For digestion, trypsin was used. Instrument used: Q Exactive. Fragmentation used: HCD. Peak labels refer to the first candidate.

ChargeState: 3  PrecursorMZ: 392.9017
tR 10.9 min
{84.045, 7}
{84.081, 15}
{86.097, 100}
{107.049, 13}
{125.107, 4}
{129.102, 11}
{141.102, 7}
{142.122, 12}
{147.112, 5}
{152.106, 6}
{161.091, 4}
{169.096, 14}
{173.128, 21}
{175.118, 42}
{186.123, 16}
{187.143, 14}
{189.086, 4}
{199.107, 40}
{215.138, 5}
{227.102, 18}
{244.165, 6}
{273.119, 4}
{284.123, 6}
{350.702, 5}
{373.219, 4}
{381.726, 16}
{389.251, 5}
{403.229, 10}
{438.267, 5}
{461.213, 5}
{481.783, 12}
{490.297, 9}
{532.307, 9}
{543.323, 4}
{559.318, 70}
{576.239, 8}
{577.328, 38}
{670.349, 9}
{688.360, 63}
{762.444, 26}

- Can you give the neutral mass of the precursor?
  That works out to 1175.683 Da: (m/z − 1.00728) × 3.

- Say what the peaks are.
  175.118 -> y1 +R, 389.251 -> y3 +TL, 490.297 -> y4 +T, 577.328 -> y5 +S, 762.444 -> y6 +K(+57.02), 381.726 -> y6++, 438.267 -> y7++ +I, 481.783 -> y8++ +S, 532.307 -> y9++ +T, 215.138 -> b2 +LT, 186.123 -> y3-H2O++, 559.318 -> y5-H2O, 187.143 -> a2, 161.091 -> int. TS-CO, 189.086 -> int. TS, 86.097 -> imm. L/I

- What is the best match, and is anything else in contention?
  - LTSIK(+57.02)STTLR 0.90

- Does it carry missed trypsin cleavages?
  The peptide contains none.